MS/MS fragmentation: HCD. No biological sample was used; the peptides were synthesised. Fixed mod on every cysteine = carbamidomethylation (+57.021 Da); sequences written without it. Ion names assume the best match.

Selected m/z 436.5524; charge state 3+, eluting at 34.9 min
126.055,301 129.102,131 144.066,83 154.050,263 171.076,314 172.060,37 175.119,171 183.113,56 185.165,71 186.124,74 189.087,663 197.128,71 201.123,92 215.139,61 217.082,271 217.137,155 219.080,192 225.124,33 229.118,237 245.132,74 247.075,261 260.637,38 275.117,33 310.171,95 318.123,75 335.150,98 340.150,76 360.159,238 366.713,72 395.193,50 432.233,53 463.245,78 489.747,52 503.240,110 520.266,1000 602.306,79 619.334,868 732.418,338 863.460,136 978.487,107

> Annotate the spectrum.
{"y1": 175.119, "int GK": 186.124, "a2": 189.087, "int LD-CO": 201.123, "b2": 217.082, "int ML-CO": 217.137, "int DM-CO": 219.080, "int LD": 229.118, "int ML": 245.132, "int DM": 247.075, "y4^2": 260.637, "y5^2": 310.171, "y2-NH3": 318.123, "y2": 335.150, "int LDM": 360.159, "y6^2": 366.713, "y7^2": 432.233, "y3": 463.245, "y8^2": 489.747, "y4-NH3": 503.240, "y4": 520.266, "y5-NH3": 602.306, "y5": 619.334, "y6": 732.418, "y7": 863.460, "y8": 978.487}

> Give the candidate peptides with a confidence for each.
SELDMLVGKCR
Match confidence: 99%